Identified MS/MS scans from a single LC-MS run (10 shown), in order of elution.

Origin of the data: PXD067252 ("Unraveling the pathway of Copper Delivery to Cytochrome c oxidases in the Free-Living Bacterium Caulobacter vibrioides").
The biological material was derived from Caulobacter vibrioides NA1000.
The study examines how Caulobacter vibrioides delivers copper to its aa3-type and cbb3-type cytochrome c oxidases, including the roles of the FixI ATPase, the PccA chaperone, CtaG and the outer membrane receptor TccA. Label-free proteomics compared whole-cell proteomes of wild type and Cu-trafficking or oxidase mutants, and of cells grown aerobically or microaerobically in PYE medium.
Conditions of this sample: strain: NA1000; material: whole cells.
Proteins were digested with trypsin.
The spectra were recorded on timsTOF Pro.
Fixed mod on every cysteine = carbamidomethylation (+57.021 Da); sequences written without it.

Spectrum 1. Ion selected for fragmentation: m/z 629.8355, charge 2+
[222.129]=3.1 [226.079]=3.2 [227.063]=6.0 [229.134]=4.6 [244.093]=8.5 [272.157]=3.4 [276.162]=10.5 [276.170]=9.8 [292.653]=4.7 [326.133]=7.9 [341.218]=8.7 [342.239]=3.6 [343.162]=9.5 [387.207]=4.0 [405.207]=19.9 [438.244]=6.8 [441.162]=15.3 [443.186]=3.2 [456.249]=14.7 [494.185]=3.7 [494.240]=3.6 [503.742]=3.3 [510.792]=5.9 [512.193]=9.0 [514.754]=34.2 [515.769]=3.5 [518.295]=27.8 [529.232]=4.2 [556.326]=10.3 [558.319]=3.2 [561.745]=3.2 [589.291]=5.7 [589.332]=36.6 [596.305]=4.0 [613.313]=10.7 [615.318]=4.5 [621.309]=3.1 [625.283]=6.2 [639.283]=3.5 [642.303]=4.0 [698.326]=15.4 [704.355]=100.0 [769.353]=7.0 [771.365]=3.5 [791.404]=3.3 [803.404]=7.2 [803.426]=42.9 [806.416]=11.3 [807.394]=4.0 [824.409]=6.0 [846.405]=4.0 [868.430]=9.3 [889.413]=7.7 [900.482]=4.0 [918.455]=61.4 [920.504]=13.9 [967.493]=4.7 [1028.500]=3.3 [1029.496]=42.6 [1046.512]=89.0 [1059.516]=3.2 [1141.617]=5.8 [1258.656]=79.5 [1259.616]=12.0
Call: LVQDVDAIETR (prob. 0.99)
Formula: C53H91N15O20
Monoisotopic mass: 1257.6565 Da
Precursor mass error: -0.0 ppm
Matched intensity: 58%
Observed mass: 1257.656 Da
Order not shown by the fragments: L1-V2, T10-R11
What each peak is: 244.09: int QD; 276.17: y2; 341.22: b3; 343.16: int VQD; 405.21: y3; 456.25: b4; 514.75: y9-H2O 2+; 518.30: y4; 589.33: y5; 704.36: y6; 803.43: y7; 918.46: y8; 1028.50: y9-H2O; 1029.50: y9-NH3; 1046.51: y9

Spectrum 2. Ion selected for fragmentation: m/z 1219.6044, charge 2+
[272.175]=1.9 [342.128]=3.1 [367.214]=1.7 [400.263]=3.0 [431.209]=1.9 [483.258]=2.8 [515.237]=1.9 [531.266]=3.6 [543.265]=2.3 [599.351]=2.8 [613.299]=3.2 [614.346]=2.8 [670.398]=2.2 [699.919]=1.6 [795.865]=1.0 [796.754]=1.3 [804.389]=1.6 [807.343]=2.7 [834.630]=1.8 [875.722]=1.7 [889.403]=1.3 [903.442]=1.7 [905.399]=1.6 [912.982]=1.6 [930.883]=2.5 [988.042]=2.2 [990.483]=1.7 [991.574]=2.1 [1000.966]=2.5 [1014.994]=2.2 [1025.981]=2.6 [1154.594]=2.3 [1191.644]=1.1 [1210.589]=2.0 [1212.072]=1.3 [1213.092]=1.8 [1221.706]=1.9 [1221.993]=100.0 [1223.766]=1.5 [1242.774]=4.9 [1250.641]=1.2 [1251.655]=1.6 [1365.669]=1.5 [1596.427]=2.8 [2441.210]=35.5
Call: AQTVMTEAAGLDPAAPEDAAQKPR (prob. 0.90)
Formula: C102H168N30O37S
Monoisotopic mass: 2437.1907 Da
Precursor mass error: +1.4 ppm
Matched intensity: 10%
Observed mass: 2437.194 Da
Order not shown by the fragments: A1-M5, T6-A9, G10-L11, P13-D18, A20-Q21, P23-R24
What each peak is: 272.18: y2; 400.26: y3; 531.27: b5; 599.35: y5; 670.40: y6; 903.44: b9; 1210.59: parent-H2O 2+; 1250.64: y12; 1251.66: y12 iso1; 1365.67: y13

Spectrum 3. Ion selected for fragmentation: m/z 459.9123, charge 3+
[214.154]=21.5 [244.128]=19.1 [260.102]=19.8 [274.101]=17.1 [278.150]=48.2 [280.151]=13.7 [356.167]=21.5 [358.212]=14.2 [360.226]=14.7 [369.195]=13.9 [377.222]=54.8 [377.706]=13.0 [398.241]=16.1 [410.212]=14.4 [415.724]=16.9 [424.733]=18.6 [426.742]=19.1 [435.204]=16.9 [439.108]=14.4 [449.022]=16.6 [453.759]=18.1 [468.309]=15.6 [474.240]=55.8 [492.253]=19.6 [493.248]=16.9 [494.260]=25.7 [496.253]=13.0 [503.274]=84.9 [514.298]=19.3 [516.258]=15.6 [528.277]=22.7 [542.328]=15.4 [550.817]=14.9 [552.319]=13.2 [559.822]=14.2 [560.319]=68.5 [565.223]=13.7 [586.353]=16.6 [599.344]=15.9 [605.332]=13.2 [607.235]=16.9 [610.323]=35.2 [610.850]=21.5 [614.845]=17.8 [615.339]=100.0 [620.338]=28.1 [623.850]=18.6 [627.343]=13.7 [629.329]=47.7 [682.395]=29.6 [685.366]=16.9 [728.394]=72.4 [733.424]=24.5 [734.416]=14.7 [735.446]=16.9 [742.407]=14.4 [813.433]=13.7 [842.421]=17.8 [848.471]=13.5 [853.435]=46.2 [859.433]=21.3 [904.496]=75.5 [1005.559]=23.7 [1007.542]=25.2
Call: MQITGNLKDVMK (prob. 0.99)
Formula: C58H104N16O18S2
Monoisotopic mass: 1376.7156 Da
Precursor mass error: -0.4 ppm
Matched intensity: 43%
Observed mass: 1376.715 Da
Order not shown by the fragments: G5-N6, M11-K12
What each peak is: 244.13: int KD; 260.10: b2; 278.15: y2; 356.17: b3-NH3; 358.21: y6-H2O 2+; 377.22: y3; 415.72: y7-NH3 2+; 474.24: b4; 492.25: y4; 494.26: y9-H2O 2+; 503.27: y9 2+; 550.82: y10-H2O 2+; 559.82: y10 2+; 614.85: y11-H2O 2+; 615.34: y11-NH3 2+; 620.34: y5; 623.85: y11 2+; 733.42: y6; 904.50: y8; 1005.56: y9

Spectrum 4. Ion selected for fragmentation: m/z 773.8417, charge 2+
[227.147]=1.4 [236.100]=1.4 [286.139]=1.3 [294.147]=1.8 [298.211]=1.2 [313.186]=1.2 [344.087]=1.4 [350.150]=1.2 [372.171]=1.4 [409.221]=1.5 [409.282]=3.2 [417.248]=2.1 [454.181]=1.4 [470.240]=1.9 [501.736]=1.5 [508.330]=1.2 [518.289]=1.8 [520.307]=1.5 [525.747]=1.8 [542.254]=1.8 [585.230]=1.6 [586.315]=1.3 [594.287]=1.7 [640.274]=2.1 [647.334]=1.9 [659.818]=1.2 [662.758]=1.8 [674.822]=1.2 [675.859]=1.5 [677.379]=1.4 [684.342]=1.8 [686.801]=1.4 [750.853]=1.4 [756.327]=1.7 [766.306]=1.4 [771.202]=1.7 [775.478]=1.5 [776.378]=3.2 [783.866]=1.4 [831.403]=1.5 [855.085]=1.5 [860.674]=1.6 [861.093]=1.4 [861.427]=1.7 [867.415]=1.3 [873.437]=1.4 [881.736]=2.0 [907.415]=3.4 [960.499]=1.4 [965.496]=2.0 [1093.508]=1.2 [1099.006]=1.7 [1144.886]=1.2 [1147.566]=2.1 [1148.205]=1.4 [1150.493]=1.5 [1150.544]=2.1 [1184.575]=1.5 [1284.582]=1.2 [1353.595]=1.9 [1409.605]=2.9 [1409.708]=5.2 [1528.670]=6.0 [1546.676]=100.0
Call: HGAMGWMEETLER (prob. 0.90)
Formula: C65H99N19O21S2
Monoisotopic mass: 1545.6704 Da
Precursor mass error: -1.0 ppm
Matched intensity: 56%
Observed mass: 1545.669 Da
Order not shown by the fragments: G2-G5, L11-R13
What each peak is: 417.25: y3; 454.18: b5; 518.29: y4; 640.27: b6; 647.33: y5; 776.38: y6; 907.42: y7; 1093.51: y8; 1409.61: y12; 1546.68: parent

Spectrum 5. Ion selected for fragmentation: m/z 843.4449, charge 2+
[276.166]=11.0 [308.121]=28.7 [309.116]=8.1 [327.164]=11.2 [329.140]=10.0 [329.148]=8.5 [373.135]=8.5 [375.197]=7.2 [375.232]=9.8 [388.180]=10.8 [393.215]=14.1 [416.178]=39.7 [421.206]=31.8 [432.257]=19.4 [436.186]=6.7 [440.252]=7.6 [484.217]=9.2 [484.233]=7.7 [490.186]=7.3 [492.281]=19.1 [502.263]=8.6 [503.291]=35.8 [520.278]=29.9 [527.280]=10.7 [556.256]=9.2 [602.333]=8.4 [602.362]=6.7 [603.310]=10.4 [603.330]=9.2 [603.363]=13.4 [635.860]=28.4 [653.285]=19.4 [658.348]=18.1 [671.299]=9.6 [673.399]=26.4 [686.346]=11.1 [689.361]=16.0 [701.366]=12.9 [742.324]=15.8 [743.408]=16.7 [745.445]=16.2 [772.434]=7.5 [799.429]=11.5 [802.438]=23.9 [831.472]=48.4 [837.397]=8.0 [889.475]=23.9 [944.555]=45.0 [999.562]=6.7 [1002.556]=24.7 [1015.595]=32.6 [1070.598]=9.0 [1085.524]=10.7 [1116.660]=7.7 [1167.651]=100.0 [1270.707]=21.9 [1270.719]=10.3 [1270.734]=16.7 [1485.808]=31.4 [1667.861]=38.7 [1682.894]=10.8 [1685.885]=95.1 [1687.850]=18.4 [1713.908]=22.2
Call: AEQSPSAALSAAVAGVTR (prob. 0.99)
Formula: C70H120N22O26
Monoisotopic mass: 1684.8744 Da
Precursor mass error: +0.5 ppm
Matched intensity: 45%
Observed mass: 1684.875 Da
Order not shown by the fragments: A1-E2, P5-A7, S10-A11, T17-R18
What each peak is: 276.17: y2; 329.15: b3; 375.23: y3; 388.18: a4; 416.18: b4; 432.26: y4; 440.25: int PSAAL; 503.29: y5; 527.28: int PSAALS; 602.36: y6; 635.86: y14 2+; 653.29: b7-H2O; 671.30: b7; 673.40: y7; 742.32: b8; 743.41: y16 2+; 831.47: y9; 837.40: b9-H2O; 944.56: y10; 1015.60: y11; 1270.71: y14; 1485.81: y16; 1685.89: parent
Apparently also in the isolation window: SGYLVPAAGVVEVNGVR [z=2] - 421.21: b4; 520.28: b5; 772.43: y7; 999.56: y10; 1070.60: y11; 1167.65: y12

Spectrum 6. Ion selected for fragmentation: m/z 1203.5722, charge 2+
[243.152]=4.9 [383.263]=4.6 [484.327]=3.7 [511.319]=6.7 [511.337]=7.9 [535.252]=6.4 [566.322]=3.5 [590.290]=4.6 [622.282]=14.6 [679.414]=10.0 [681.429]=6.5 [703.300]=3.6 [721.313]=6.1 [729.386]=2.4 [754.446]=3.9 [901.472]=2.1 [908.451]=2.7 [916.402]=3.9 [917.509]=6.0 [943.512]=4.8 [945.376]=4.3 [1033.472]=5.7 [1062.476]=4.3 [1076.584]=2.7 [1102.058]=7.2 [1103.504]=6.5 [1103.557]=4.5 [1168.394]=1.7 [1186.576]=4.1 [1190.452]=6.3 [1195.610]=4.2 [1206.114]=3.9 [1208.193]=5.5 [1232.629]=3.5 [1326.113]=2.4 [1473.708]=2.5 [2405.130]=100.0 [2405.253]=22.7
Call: VLQGLSVGGEYGASATYMSEMAGK (prob. 0.90)
Formula: C103H164N26O36S2
Monoisotopic mass: 2405.1243 Da
Precursor mass error: +2.3 ppm
Matched intensity: 19%
Observed mass: 2405.130 Da
Order not shown by the fragments: V1-Q3, G4-L5, S6-G8, G9-Y11, G12-T16, Y17-M18, E20-K24
What each peak is: 511.32: b5; 535.25: y5; 622.28: y6; 679.41: b7-H2O; 754.45: b8; 916.40: y8; 1033.47: y21 2+; 1103.56: b11; 1473.71: b16-NH3

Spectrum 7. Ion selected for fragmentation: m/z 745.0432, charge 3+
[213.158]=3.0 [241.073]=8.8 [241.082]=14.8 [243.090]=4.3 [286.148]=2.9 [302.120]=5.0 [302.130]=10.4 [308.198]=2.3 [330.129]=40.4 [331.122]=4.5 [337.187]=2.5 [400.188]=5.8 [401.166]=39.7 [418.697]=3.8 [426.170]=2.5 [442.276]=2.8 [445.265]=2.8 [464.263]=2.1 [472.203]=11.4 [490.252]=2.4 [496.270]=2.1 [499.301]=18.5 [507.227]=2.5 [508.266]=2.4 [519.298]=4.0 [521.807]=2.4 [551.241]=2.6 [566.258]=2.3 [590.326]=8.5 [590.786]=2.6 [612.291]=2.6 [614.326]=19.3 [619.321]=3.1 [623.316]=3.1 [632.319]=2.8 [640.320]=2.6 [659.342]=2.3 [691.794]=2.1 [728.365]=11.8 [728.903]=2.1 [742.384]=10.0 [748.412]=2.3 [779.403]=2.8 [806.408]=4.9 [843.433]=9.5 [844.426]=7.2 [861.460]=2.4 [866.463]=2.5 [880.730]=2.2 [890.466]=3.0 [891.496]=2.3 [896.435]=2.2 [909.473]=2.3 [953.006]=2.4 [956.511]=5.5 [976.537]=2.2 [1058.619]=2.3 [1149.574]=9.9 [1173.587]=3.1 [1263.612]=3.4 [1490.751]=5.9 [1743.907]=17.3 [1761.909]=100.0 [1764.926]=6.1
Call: (+42.01)-TDAAAPPLPNASELTQDGPAVR (prob. 0.90)
Formula: C95H153N27O35
Monoisotopic mass: 2232.1022 Da
Precursor mass error: +2.5 ppm
Matched intensity: 65%
Observed mass: 2232.108 Da
Order not shown by the fragments: T1-A3, P6-E13, P19-R22
What each peak is: 241.08: b2-H2O; 302.13: a3; 308.20: int PPL; 330.13: b3; 337.19: int AAPP; 401.17: b4; 442.28: y4; 472.20: b5; 499.30: y5; 551.24: b6-H2O; 590.33: int PPLPNA; 614.33: y6; 742.38: y7; 843.43: y8; 956.51: y9; 1743.91: y17-H2O; 1761.91: y17

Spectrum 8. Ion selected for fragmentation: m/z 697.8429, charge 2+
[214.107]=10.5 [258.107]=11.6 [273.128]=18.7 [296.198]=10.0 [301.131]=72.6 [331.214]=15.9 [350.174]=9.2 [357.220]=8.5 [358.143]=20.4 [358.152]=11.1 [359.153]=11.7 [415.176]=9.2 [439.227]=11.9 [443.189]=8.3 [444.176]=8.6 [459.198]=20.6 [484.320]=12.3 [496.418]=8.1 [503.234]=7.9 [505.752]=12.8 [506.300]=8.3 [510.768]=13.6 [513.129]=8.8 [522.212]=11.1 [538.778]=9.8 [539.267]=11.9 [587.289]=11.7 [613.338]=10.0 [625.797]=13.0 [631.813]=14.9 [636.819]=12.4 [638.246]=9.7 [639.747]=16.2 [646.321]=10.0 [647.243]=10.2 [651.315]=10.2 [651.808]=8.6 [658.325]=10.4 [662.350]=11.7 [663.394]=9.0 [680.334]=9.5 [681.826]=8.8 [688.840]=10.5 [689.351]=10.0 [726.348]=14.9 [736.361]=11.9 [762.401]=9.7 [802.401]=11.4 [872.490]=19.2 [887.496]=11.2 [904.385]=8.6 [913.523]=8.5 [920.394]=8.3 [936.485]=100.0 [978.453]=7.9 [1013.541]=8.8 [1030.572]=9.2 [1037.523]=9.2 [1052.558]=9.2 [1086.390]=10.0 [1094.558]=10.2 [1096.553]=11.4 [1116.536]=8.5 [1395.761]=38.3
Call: NWGTPLAM(+15.99)FVDK (prob. 0.90)
Formula: C64H95N15O18S
Monoisotopic mass: 1393.6700 Da
Precursor mass error: +0.9 ppm
Matched intensity: 38%
Observed mass: 1393.671 Da
Order not shown by the fragments: N1-W2, P5-L6, A7-K12
What each peak is: 301.13: b2; 358.15: b3; 459.20: b4; 538.78: y10-H2O 2+; 539.27: y10-NH3 2+; 631.81: y11-H2O 2+; 651.32: b6-H2O; 662.35: y6-CH4SO; 688.84: parent-H2O 2+; 726.35: y6; 872.49: y8-CH4SO; 936.49: y8; 1037.52: y9; 1094.56: y10; 1116.54: b10-NH3

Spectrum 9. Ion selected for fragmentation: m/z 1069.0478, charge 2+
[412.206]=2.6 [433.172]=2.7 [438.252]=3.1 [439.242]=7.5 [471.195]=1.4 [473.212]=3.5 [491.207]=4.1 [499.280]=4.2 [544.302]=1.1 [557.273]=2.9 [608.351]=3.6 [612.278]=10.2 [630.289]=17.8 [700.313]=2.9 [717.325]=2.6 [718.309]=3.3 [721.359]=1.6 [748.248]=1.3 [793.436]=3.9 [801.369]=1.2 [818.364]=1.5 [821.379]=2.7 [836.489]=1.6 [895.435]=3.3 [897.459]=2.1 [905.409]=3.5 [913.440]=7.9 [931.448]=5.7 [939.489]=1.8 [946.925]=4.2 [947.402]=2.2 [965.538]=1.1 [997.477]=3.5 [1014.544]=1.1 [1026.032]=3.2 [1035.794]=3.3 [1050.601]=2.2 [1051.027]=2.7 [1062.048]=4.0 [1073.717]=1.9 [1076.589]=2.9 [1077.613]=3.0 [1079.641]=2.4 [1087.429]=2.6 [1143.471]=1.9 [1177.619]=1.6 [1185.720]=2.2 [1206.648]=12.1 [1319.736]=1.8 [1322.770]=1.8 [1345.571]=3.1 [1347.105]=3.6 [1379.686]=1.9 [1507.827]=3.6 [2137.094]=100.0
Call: SGGEWISTIEIENIAVGHPK (prob. 0.90)
Formula: C95H149N25O31
Monoisotopic mass: 2136.0851 Da
Precursor mass error: -1.9 ppm
Matched intensity: 61%
Observed mass: 2136.081 Da
Order not shown by the fragments: S1-I6, I11-I14, A15-V16, G17-K20
What each peak is: 438.25: y4; 608.35: y6; 612.28: b6-H2O; 630.29: b6; 717.33: b7; 818.36: b8; 913.44: b9-H2O; 931.45: b9; 1077.61: y10; 1206.65: y11; 1319.74: y12; 1507.83: y14; 2137.09: parent

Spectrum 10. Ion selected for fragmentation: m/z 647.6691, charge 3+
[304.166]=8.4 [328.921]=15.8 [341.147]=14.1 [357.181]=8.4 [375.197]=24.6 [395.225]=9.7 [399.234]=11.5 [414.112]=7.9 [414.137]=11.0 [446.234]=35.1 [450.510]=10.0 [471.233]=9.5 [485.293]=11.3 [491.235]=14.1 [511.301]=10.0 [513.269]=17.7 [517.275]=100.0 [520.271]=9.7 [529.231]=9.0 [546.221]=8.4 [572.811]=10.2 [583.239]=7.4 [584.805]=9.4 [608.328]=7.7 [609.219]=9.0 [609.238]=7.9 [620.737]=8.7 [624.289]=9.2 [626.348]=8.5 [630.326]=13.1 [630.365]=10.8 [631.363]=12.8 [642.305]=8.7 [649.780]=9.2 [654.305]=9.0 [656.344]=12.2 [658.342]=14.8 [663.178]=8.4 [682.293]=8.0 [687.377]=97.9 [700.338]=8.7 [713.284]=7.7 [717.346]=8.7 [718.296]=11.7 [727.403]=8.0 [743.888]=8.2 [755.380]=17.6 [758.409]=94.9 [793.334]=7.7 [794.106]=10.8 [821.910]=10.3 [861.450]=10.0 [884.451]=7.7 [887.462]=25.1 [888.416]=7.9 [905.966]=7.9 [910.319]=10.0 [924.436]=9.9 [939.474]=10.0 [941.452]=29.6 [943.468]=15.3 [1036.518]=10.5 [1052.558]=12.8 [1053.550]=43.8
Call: IAVNDELGELEAGLAAAER (prob. 0.99)
Formula: C82H137N23O31
Monoisotopic mass: 1939.9851 Da
Precursor mass error: +0.2 ppm
Matched intensity: 51%
Observed mass: 1939.985 Da
Order not shown by the fragments: I1-D5, G8-E9, E18-R19
What each peak is: 304.17: y2; 357.18: y3-H2O; 375.20: y3; 446.23: y4; 513.27: b5; 517.28: y5; 584.81: y12-H2O 2+; 624.29: b6-H2O; 630.37: y6; 642.31: b6; 687.38: y7; 755.38: b7; 758.41: y8; 887.46: y9; 924.44: b9-NH3; 941.45: b9; 1036.52: b10-H2O